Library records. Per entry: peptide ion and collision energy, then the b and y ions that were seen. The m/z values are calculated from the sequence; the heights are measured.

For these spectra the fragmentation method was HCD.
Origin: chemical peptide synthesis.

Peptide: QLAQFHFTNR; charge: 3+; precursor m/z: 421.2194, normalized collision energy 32
175.119(14) "y1";
242.150(1) "b2";
289.162(6) "y2";
313.187(5) "b3";
337.672(46) "y5²⁺";
390.210(38) "y3";
411.206(19) "y6²⁺";
475.236(5) "y7²⁺";
510.754(31) "y8²⁺";
537.278(100) "y4";
567.296(3) "y9²⁺";
674.337(36) "y5";
821.405(22) "y6";
949.464(2) "y7"

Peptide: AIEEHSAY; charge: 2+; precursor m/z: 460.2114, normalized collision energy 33
182.081(100) "y1";
185.128(5) "b2";
253.118(6) "y2";
314.171(1) "b3";
340.150(2) "y3";
477.209(29) "y4";
580.273(3) "b5";
606.252(24) "y5";
667.305(4) "b6";
735.294(8) "y6";
738.342(3) "b7"

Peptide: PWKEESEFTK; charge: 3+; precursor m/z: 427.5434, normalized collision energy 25
147.113(23) "y1";
198.118(1) "y3²⁺";
248.160(11) "y2";
271.142(4) "b4²⁺";
284.139(11) "b2";
306.155(3) "y5²⁺";
335.663(7) "b5²⁺";
370.677(2) "y6²⁺";
379.179(4) "b6²⁺";
395.229(21) "y3";
412.234(4) "b3";
435.198(2) "y7²⁺";
443.701(10) "b7²⁺";
499.245(25) "y8²⁺";
517.235(11) "b8²⁺";
524.271(13) "y4";
541.277(4) "b4";
567.759(8) "b9²⁺";
592.285(100) "y9²⁺";
611.304(27) "y5";
670.320(3) "b5";
740.346(9) "y6";
757.352(2) "b6";
869.389(29) "y7";
886.394(5) "b7";
997.484(4) "y8";
1033.463(3) "b8"

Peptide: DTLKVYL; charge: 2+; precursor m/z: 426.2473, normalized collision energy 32
132.102(100) "y1";
217.082(47) "b2";
295.165(43) "y2";
330.166(11) "b3";
394.234(11) "y3";
458.261(19) "b4";
522.329(51) "y4";
557.329(67) "b5";
635.413(35) "y5";
720.393(20) "b6"

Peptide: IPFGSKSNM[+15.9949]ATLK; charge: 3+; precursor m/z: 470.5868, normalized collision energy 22
147.113(3) "y1";
211.144(10) "b2";
526.774(15) "y10²⁺";
600.308(72) "y11²⁺";
648.834(100) "y12²⁺"

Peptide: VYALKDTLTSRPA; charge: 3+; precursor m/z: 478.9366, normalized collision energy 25
187.108(5) "y2";
263.139(20) "b2";
266.148(4) "y5²⁺";
334.176(4) "b3";
343.209(2) "y3";
396.219(1) "b7²⁺";
430.241(14) "y4";
447.260(1) "b4";
494.775(19) "y9²⁺";
531.289(38) "y5";
551.317(13) "y10²⁺";
586.835(100) "y11²⁺";
644.373(5) "y6";
668.367(62) "y12²⁺";
745.420(4) "y7";
791.430(8) "b7";
860.447(11) "y8";
904.514(2) "b8";
988.542(3) "y9"

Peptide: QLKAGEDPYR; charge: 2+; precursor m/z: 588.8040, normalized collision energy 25
175.119(8) "y1";
242.150(11) "b2";
370.245(2) "b3";
435.235(100) "y3";
441.282(5) "b4";
468.233(31) "y8²⁺";
524.775(6) "y9²⁺";
550.262(8) "y4";
627.346(2) "b6";
679.305(3) "y5";
736.326(23) "y6";
742.373(27) "b7";
807.363(38) "y7";
935.458(27) "y8";
1048.542(1) "y9"